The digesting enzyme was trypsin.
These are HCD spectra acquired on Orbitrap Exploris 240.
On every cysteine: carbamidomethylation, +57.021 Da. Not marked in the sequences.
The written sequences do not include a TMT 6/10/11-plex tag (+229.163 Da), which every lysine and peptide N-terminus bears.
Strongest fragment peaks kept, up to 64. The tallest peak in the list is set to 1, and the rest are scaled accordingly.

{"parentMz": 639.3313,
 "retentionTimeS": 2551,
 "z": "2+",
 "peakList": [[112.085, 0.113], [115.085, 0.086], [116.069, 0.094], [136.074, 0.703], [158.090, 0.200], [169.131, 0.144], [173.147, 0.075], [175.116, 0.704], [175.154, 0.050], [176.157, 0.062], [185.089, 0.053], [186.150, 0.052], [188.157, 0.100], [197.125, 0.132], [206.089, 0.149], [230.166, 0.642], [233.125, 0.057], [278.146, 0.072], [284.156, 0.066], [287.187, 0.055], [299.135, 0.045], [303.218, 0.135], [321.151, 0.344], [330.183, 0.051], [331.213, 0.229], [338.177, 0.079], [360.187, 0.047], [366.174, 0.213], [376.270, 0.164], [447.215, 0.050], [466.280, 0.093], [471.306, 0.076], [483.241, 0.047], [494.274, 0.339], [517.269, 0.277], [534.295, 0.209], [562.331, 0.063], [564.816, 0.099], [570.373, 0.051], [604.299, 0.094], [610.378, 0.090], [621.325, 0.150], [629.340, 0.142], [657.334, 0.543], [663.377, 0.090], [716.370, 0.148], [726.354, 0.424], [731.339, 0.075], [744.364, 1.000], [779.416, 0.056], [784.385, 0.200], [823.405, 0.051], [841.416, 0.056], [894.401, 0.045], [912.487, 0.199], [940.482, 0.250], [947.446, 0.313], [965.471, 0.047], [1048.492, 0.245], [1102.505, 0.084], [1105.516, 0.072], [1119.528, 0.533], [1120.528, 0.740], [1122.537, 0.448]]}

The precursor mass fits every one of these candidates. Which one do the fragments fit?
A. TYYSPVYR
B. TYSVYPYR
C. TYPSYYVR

Best fit: A

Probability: 99%
What each peak is:
175.116  y1
338.177  y2
534.295  y4
621.325  y5
784.385  y6
947.446  y7
331.213  b1
494.274  b2
657.334  b3
744.364  b4
841.416  b5
940.482  b6
158.090  y1-17
321.151  y2-17
517.269  y4-17
604.299  y5-17
726.354  b4-18
823.405  b5-18
303.218  a1
466.280  a2
629.340  a3
716.370  a4
912.487  a6
169.131  internal-PV-28
185.089  internal-SP
197.125  internal-PV
284.156  internal-SPV
360.187  internal-PVY
447.215  internal-YSPV
112.085  R-17 immonium
136.074  Y immonium
230.166  intact tag